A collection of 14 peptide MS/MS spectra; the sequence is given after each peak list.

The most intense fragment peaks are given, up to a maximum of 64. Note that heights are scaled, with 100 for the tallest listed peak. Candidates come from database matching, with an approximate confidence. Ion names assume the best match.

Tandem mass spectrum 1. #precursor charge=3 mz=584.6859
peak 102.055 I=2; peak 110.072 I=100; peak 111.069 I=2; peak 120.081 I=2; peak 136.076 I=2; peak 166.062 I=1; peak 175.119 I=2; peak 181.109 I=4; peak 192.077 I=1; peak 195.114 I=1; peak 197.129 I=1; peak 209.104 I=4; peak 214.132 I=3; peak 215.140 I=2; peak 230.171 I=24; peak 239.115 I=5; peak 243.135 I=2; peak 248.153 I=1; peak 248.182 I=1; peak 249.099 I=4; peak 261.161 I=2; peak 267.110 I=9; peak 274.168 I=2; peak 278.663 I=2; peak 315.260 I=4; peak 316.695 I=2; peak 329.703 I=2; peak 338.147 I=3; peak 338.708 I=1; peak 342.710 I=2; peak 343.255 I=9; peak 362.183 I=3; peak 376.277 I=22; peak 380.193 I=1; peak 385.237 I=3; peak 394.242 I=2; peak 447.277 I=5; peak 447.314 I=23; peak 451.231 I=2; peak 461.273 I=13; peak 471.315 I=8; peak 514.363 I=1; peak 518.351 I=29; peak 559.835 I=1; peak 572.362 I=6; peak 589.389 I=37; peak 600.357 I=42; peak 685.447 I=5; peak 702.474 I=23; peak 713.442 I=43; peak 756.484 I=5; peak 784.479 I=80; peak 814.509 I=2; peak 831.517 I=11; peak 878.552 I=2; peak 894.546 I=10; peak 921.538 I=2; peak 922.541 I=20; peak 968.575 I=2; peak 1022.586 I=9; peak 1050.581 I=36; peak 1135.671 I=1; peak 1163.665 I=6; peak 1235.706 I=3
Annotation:
  376.277 y1 +K[TMT6plex]
  447.314 y2 +A
  518.351 y3 +A
  589.389 y4 +A
  702.474 y5 +L
  831.517 y6 +E
  968.575 y7 +H
  343.255 b1 +[TMT6plex]-I
  471.315 b2 +Q
  600.357 b3 +E
  713.442 b4 +L
  784.479 b5 +A
  921.538 b6 +H
  461.273 b6²⁺
  1050.581 b7 +E
  1163.665 b8 +L
  685.447 y5-NH3
  1022.586 y8-NH3
  1135.671 y9-NH3
  315.260 a1
  572.362 a3
  756.484 a5
  181.109 int. AH-CO
  209.104 int. AH
  215.140 int. EL-CO
  239.115 int. HE-CO
  243.135 int. EL
  249.099 int. HE-H2O
  267.110 int. HE
  338.147 int. AHE
  362.183 int. HEL-H2O
  380.193 int. HEL
  451.231 int. ELAH
  102.055 immonium E
  110.072 immonium H
  230.171 intact tag
Ranked matches: {"[TMT6plex]-IQELAHELAAAK[TMT6plex]": "99%"}

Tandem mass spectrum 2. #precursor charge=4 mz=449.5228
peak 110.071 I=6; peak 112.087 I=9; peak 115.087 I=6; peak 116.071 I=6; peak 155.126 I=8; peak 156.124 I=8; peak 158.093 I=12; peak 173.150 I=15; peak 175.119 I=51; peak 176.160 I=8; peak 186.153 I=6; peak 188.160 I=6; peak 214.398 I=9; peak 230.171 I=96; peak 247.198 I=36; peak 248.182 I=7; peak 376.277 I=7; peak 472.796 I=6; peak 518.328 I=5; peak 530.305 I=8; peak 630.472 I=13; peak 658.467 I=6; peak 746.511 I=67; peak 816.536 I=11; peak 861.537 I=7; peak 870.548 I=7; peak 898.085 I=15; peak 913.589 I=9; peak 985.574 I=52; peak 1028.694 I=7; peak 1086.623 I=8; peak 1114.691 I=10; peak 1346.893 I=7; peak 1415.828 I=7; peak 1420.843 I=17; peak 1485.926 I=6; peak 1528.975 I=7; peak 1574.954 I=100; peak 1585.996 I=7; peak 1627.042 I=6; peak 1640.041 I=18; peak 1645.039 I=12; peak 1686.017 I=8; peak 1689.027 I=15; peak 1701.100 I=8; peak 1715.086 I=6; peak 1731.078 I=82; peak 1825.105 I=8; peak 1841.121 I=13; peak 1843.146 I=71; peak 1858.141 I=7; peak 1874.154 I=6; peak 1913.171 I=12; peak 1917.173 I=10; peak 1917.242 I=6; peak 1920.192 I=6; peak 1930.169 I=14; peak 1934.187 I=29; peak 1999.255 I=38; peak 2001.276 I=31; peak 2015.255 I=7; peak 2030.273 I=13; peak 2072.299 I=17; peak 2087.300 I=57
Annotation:
  175.119 y1 +R
  746.511 y4 +TLK[TMT6plex]
  861.537 y5 +D
  658.467 b2 +[TMT6plex]-AK[TMT6plex]
  158.093 y1-NH3
  870.548 b4-CH4SO
  985.574 b5-CH4SO
  1086.623 b6-CH4SO
  630.472 a2
  112.087 immonium R-NH3
  230.171 intact tag
Ranked matches: {"[TMT6plex]-AK[TMT6plex]M[Oxidation]EDTLK[TMT6plex]R": "90%"}

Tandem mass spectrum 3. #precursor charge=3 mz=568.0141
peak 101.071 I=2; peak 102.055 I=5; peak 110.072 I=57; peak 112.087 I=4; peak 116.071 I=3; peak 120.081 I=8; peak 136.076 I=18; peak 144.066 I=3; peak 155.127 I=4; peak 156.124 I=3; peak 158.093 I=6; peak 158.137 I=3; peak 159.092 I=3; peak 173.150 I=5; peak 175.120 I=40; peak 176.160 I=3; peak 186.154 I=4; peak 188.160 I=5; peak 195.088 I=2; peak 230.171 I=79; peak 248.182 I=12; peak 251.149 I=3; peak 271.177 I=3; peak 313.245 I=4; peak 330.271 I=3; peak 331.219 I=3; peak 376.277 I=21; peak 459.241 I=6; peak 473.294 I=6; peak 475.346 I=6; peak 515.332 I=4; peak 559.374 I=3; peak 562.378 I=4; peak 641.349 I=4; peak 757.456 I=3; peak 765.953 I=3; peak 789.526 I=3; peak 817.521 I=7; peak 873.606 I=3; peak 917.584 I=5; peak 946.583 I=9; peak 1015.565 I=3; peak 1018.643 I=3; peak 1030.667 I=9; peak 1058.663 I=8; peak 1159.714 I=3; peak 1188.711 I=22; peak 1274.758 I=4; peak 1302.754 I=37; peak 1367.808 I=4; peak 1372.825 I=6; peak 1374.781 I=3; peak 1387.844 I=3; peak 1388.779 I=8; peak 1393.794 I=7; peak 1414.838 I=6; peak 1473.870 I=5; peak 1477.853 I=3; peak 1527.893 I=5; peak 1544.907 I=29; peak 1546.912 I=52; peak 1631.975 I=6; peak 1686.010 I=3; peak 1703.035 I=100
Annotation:
  175.120 y1 +R
  515.332 y4 +NLL
  757.456 y6 +IE
  331.219 b1 +[TMT6plex]-T
  817.521 b3 +K[TMT6plex]E
  473.294 b4²⁺ +Q
  1058.663 b5 +I
  1414.838 b8 +ENL
  158.093 y1-NH3
  271.177 y2-NH3
  789.526 a3
  1030.667 a5
  101.071 immonium Q
  102.055 immonium E
  112.087 immonium R-NH3
  230.171 intact tag
Ranked matches: {"[TMT6plex]-TK[TMT6plex]EQIENLLR": "90%"}

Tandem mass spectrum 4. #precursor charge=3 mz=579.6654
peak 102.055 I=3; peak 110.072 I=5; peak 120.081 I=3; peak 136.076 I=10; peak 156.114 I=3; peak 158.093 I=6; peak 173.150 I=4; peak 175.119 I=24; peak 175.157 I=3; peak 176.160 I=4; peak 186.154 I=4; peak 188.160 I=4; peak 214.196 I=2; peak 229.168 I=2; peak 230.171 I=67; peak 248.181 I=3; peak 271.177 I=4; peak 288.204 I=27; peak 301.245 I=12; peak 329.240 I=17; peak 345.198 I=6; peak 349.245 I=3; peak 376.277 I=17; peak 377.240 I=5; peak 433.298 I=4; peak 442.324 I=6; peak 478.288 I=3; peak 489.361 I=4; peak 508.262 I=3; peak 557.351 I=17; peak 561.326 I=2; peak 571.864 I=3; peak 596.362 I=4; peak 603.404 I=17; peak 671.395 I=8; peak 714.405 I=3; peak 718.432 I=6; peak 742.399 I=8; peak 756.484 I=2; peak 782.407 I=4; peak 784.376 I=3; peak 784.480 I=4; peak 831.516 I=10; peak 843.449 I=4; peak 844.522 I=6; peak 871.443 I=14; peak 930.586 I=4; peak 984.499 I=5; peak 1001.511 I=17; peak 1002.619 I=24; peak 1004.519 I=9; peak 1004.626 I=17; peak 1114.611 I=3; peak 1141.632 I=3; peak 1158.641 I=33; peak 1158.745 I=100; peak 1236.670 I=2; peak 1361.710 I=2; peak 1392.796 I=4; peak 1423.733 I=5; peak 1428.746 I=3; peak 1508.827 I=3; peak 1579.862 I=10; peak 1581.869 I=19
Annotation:
  376.277 y1 +K[TMT6plex]
  433.298 y2 +G
  596.362 y3 +Y
  1392.796 y7
  345.198 b1 +[TMT6plex]-D
  508.262 b2 +Y
  784.376 b4 +FE
  1141.632 b5 +K[TMT6plex]
  1361.710 b7 +YG
  102.055 immonium E
  120.081 immonium F
  136.076 immonium Y
  230.171 intact tag
Ranked matches: {"[TMT6plex]-DYFEK[TMT6plex]YGK[TMT6plex]": "90%"}

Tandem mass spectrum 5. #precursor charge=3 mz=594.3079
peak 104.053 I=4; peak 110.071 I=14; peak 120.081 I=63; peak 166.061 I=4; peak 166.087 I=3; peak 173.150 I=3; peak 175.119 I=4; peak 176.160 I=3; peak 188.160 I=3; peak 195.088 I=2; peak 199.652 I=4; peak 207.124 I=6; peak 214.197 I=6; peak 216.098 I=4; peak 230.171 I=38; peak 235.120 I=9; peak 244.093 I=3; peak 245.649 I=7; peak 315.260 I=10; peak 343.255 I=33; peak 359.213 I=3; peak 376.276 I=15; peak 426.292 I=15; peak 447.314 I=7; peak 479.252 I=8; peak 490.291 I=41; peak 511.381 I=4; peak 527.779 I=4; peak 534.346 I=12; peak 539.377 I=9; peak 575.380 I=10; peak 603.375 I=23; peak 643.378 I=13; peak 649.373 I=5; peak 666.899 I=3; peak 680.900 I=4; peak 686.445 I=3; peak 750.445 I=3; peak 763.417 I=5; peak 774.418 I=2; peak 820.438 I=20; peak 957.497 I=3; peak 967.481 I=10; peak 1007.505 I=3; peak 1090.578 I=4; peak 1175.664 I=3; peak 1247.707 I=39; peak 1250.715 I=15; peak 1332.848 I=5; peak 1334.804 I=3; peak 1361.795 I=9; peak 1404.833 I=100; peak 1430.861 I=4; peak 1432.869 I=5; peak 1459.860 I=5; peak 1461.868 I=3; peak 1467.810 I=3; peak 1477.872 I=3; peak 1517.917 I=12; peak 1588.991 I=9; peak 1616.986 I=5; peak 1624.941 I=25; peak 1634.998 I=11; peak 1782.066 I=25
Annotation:
  175.119 y1 +R
  1007.505 y9
  343.255 b1 +[TMT6plex]-L
  643.378 b3 +WN
  774.418 b4 +M
  315.260 a1
  104.053 immonium M
  110.071 immonium H
  230.171 intact tag
Ranked matches: {"[TMT6plex]-LWNMPENNGLHAR": "90%"}

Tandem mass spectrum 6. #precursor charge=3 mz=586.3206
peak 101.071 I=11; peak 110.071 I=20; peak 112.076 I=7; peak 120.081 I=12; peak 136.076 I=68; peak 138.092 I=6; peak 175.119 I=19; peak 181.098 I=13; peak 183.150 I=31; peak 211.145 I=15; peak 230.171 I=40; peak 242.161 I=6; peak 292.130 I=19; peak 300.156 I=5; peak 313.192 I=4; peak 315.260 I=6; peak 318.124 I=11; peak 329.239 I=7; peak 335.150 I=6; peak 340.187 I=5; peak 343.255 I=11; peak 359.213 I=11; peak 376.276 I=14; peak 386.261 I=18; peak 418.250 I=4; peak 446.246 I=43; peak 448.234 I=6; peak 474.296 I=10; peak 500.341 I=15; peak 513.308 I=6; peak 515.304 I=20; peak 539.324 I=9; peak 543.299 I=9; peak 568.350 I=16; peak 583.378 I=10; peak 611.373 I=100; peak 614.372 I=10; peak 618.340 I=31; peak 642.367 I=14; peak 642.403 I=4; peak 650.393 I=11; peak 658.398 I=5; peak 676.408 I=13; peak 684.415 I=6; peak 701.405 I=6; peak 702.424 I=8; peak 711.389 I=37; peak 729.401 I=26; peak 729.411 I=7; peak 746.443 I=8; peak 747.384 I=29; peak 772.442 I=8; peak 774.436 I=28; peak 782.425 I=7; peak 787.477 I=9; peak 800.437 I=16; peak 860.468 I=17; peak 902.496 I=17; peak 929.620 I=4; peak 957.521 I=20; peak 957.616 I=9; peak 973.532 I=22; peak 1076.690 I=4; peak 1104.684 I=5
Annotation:
  175.119 y1 +R
  335.150 y2 +C[Carbamidomethyl]
  448.234 y3 +I
  618.340 y5 +GL
  747.384 y6 +E
  860.468 y7 +L
  957.521 y8 +P
  359.213 b1 +[TMT6plex]-E
  446.246 b2 +S
  543.299 b3 +P
  642.367 b4 +V
  729.401 b5 +S
  800.437 b6 +A
  318.124 y2-NH3
  711.389 b5-H2O
  782.425 b6-H2O
  418.250 a2
  515.304 a3
  614.372 a4
  701.405 a5
  772.442 a6
  300.156 int. LEG
  340.187 int. PLE
  230.171 intact tag
Ranked matches: {"[TMT6plex]-ESPVSAPLEGLIC[Carbamidomethyl]R": "99%"}

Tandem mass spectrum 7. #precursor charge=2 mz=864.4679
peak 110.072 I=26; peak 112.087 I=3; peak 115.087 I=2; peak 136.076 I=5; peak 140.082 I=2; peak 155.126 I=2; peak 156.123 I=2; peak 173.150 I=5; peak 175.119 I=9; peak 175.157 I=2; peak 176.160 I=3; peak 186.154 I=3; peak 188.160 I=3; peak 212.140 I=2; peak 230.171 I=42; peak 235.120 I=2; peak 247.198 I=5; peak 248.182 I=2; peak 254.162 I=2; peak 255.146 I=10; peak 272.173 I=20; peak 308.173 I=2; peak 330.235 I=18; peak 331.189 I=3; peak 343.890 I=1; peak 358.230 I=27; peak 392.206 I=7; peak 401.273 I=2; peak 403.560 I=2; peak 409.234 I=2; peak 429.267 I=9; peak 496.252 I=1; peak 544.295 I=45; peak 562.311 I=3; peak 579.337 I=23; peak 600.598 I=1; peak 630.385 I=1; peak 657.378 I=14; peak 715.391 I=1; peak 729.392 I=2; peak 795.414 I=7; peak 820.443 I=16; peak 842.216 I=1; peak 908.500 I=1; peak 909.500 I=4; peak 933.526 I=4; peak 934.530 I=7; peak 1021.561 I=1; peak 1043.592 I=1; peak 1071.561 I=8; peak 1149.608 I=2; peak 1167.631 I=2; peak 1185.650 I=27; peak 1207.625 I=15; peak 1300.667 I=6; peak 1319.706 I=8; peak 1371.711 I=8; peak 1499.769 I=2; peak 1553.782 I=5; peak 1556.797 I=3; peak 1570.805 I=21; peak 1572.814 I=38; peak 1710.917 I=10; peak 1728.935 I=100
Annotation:
  175.119 y1 +R
  272.173 y2 +P
  409.234 y3 +H
  579.337 y5 +GL
  795.414 y7 +SE
  908.500 y8 +I
  1071.561 y9 +Y
  358.230 b1 +[TMT6plex]-Q
  429.267 b2 +A
  544.295 b3 +D
  657.378 b4 +L
  820.443 b5 +Y
  933.526 b6 +I
  1149.608 b8 +SE
  1319.706 b10 +GL
  254.162 y2-H2O
  255.146 y2-NH3
  392.206 y3-NH3
  562.311 y5-NH3
  330.235 a1
  401.273 a2
  235.120 int. HP
  308.173 int. GLH
  110.072 immonium H
  112.087 immonium R-NH3
  136.076 immonium Y
  230.171 intact tag
Ranked matches: {"[TMT6plex]-QADLYISEGLHPR": "99%"}

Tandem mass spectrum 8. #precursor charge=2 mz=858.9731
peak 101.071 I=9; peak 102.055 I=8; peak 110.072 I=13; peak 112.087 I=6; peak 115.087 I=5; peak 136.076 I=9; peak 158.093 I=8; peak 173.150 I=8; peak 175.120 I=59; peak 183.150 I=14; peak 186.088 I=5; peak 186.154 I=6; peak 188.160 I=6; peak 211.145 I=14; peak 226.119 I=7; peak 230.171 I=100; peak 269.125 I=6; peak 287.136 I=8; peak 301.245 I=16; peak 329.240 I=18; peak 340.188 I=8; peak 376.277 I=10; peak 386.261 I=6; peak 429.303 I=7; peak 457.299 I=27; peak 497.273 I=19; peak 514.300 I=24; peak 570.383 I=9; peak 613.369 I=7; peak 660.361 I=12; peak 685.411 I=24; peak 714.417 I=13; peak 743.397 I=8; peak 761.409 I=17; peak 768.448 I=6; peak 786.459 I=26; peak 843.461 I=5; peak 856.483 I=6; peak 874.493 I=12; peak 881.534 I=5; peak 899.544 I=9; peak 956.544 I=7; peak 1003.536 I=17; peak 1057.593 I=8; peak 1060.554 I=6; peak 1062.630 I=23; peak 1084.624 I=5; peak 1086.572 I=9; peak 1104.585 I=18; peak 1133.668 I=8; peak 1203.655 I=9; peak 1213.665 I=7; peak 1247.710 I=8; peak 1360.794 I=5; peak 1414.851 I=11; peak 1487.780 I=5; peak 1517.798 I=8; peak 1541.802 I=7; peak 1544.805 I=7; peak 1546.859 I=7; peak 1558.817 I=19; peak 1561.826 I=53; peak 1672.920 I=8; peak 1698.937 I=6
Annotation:
  175.120 y1 +R
  514.300 y4 +PLE
  613.369 y5 +V
  714.417 y6 +T
  843.461 y7 +E
  956.544 y8 +L
  1057.593 y9 +T
  1414.851 y10 +K[TMT6plex]
  660.361 b3 +[Acetyl]-MEK[TMT6plex]
  761.409 b4 +T
  874.493 b5 +L
  1003.536 b6 +E
  1104.585 b7 +T
  1203.655 b8 +V
  158.093 y1-NH3
  287.136 y2-NH3
  497.273 y4-NH3
  743.397 b4-H2O
  856.483 b5-H2O
  1086.572 b7-H2O
  340.188 int. PLE
  102.055 immonium E
  112.087 immonium R-NH3
  230.171 intact tag
Ranked matches: {"[Acetyl]-MEK[TMT6plex]TLETVPLER": "99%"}

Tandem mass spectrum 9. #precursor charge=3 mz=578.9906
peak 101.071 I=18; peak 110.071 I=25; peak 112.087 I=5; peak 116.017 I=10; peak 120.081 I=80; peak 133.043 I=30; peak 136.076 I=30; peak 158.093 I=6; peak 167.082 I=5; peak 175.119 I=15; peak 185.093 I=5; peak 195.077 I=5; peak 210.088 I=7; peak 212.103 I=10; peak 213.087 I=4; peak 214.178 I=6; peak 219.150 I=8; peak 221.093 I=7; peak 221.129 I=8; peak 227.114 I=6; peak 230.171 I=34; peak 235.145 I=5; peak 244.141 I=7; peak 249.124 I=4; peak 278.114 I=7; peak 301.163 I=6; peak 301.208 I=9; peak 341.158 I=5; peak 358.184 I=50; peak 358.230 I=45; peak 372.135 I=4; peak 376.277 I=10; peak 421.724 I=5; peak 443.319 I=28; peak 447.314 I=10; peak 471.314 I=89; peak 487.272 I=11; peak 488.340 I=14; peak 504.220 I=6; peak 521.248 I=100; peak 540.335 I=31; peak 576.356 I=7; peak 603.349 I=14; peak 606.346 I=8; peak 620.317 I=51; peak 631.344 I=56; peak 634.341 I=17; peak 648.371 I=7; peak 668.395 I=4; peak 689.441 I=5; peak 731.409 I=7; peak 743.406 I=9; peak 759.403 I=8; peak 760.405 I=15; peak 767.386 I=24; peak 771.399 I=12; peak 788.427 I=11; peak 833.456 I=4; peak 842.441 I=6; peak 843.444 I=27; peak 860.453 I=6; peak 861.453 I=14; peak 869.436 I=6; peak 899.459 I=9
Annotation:
  376.277 y1 +K[TMT6plex]
  447.314 y2 +A
  576.356 y3 +E
  689.441 y4 +L
  487.272 b2 +[TMT6plex]-EQ
  634.341 b3 +F
  771.399 b4 +H
  899.459 b5 +Q
  606.346 a3
  743.406 a4
  101.071 immonium Q
  110.071 immonium H
  120.081 immonium F
  230.171 intact tag
Ranked matches: {"[TMT6plex]-EQFHQFLEAK[TMT6plex]": "90%", "[TMT6plex]-QEFHQFLEAK[TMT6plex]": "10%"}
These differ by one swap of neighbours.

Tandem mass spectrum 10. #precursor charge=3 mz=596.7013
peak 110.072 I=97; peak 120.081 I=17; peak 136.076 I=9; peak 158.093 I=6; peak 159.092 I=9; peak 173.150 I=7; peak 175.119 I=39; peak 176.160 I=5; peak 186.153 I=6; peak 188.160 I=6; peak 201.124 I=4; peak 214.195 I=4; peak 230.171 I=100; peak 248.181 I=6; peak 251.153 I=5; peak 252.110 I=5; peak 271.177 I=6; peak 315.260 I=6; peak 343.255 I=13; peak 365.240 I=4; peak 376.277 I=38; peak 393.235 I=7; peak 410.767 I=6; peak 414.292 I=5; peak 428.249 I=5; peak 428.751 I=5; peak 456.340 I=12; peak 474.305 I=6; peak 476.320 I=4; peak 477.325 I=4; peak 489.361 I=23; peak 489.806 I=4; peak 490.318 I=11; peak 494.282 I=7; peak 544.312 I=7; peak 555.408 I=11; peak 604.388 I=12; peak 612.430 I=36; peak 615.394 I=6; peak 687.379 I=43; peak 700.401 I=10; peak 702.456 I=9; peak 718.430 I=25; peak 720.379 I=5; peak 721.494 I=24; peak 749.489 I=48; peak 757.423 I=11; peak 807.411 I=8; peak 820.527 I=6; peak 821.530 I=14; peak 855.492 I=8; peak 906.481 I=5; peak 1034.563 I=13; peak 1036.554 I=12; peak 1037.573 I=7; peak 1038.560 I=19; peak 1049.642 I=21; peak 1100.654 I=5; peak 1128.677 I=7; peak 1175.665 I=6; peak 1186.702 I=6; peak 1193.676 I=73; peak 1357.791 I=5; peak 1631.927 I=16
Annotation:
  376.277 y1 +K[TMT6plex]
  489.361 y2 +L
  604.388 y3 +D
  718.430 y4 +N
  855.492 y5 +H
  428.249 y5²⁺
  343.255 b1 +[TMT6plex]-I
  456.340 b2 +L
  555.408 b3 +V
  612.430 b4 +G
  749.489 b5 +H
  820.527 b6 +A
  410.767 b6²⁺
  315.260 a1
  721.494 a5
  110.072 immonium H
  230.171 intact tag
  428.751 y5²⁺ iso1
Ranked matches: {"[TMT6plex]-ILVGHALHNDLK[TMT6plex]": "99%"}

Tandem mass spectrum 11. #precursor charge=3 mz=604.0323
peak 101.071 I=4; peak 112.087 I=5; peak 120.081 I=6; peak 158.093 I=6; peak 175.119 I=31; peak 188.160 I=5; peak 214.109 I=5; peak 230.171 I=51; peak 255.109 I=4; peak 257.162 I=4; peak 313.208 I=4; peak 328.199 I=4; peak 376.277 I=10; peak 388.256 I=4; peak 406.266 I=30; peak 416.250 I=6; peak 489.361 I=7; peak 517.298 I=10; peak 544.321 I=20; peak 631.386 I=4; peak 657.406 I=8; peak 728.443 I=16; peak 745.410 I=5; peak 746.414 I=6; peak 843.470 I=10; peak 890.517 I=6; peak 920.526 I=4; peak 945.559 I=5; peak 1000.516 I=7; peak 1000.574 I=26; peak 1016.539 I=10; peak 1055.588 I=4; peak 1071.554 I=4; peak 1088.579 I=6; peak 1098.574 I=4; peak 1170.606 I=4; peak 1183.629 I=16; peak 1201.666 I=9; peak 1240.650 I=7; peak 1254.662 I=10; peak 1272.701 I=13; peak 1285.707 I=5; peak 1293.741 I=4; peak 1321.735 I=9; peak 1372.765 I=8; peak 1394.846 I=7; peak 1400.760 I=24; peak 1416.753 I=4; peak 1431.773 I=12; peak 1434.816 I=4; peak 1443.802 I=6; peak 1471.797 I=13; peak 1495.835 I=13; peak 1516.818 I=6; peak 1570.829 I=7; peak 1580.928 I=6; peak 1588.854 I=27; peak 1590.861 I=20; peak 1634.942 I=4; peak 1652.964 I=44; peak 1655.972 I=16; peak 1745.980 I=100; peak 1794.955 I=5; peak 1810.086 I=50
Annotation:
  376.277 y1 +K[TMT6plex]
  489.361 y2 +L
  890.517 y6
  1394.846 y8 +FK[TMT6plex]
  416.250 b1 +[TMT6plex]-W
  1321.735 b7
  1434.816 b8 +L
  388.256 a1
  1293.741 a7
  1810.086 precursor
  120.081 immonium F
  230.171 intact tag
Ranked matches: {"[TMT6plex]-WFK[TMT6plex]GNTELK[TMT6plex]": "90%"}

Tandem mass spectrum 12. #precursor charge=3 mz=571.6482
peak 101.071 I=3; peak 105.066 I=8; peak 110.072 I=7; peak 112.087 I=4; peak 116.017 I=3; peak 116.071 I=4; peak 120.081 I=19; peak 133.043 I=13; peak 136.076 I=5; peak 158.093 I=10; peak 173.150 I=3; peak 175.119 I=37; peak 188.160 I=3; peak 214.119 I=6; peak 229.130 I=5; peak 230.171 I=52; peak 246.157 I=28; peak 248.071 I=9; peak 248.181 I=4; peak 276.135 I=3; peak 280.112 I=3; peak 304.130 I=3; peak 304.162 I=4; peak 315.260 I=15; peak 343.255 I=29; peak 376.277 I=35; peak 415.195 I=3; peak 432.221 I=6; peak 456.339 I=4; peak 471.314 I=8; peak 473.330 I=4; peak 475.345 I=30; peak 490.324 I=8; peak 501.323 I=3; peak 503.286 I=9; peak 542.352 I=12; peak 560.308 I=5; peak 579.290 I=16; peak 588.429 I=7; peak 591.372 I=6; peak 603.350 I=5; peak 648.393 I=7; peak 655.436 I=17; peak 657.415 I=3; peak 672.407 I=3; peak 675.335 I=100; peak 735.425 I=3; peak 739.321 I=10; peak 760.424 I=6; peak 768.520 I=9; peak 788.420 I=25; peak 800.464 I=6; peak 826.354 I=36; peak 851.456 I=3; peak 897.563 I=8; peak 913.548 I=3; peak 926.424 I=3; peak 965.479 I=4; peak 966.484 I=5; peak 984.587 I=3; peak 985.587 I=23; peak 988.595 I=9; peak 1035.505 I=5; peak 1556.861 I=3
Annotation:
  376.277 y1 +K[TMT6plex]
  475.345 y2 +V
  588.429 y3 +L
  343.255 b1 +[TMT6plex]-I
  490.324 b2 +F
  591.372 b3 +T
  648.393 b4 +G
  735.425 b5 +S
  965.479 b7 +DD
  315.260 a1
  120.081 immonium F
  133.043 immonium C(cam)
  230.171 intact tag
Ranked matches: {"[TMT6plex]-IFTGSDDC[Carbamidomethyl]LVK[TMT6plex]": "99%"}

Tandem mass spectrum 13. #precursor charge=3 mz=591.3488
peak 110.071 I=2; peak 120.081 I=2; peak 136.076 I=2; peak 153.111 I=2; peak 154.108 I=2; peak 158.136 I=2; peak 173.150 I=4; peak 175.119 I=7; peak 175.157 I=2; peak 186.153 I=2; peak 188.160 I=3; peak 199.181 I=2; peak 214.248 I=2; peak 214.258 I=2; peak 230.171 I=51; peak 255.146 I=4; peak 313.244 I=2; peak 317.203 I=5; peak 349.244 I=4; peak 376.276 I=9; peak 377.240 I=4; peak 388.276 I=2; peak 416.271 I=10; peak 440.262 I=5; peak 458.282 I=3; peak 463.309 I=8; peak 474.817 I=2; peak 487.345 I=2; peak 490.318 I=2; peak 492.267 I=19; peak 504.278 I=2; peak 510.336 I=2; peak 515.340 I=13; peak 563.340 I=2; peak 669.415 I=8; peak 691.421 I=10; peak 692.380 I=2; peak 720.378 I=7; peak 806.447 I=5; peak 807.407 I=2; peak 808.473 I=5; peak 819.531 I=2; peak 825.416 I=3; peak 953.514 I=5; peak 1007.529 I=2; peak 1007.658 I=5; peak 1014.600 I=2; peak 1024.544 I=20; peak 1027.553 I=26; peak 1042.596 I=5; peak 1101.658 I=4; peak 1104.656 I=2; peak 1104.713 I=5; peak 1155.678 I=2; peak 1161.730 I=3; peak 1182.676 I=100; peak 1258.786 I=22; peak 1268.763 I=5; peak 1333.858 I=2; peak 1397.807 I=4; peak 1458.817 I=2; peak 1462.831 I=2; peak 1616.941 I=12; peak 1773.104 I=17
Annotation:
  175.119 y1 +R
  504.278 y4 +EVT
  458.282 b2 +[TMT6plex]-LD
  1268.763 b7
  1397.807 b8 +E
  230.171 intact tag
Ranked matches: {"[TMT6plex]-LDQPK[TMT6plex]LDEVTR": "90%"}

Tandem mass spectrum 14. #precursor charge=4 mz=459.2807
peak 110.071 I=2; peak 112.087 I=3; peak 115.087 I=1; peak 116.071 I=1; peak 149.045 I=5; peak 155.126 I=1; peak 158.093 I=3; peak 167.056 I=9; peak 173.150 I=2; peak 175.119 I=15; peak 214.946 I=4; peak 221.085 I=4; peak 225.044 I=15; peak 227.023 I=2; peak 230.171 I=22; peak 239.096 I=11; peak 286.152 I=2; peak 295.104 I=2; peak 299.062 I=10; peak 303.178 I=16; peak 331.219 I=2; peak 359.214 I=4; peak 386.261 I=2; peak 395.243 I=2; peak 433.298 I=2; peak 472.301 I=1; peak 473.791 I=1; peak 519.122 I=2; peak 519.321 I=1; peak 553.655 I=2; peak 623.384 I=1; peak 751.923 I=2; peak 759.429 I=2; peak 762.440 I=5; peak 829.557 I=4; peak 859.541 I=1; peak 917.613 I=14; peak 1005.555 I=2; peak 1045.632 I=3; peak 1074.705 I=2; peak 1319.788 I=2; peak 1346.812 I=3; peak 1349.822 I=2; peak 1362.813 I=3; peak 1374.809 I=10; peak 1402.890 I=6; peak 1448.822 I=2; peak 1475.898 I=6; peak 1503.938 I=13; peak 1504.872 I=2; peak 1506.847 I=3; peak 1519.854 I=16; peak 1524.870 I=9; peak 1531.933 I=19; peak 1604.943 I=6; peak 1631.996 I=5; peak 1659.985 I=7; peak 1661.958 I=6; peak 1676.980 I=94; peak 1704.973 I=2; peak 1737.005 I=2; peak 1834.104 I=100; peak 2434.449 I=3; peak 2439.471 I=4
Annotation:
  175.119 y1 +R
  303.178 y2 +Q
  395.243 y4²⁺ +K[TMT6plex]E
  1005.555 y6 +SE
  1362.813 y7 +K[TMT6plex]
  1475.898 y8 +L
  359.214 b1 +[TMT6plex]-E
  472.301 b2 +L
  829.557 b3 +K[TMT6plex]
  1045.632 b5 +SE
  1402.890 b6 +K[TMT6plex]
  1531.933 b7 +E
  1659.985 b8 +Q
  158.093 y1-NH3
  286.152 y2-NH3
  331.219 a1
  1503.938 a7
  1631.996 a8
  1834.104 precursor
  112.087 immonium R-NH3
  230.171 intact tag
Ranked matches: {"[TMT6plex]-ELK[TMT6plex]SEK[TMT6plex]EQR": "99%"}

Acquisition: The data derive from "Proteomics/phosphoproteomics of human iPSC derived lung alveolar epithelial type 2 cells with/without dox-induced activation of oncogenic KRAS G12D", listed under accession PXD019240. Source organism: Homo sapiens. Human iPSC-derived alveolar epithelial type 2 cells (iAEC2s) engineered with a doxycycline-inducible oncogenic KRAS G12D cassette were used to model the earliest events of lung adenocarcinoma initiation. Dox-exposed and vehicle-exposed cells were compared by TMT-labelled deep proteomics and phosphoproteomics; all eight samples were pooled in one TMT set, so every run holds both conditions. The protein sample was treated with trypsin for digestion. Recorded on Q Exactive HF-X. Charge deconvolution was applied to those fragments whose charge was readable.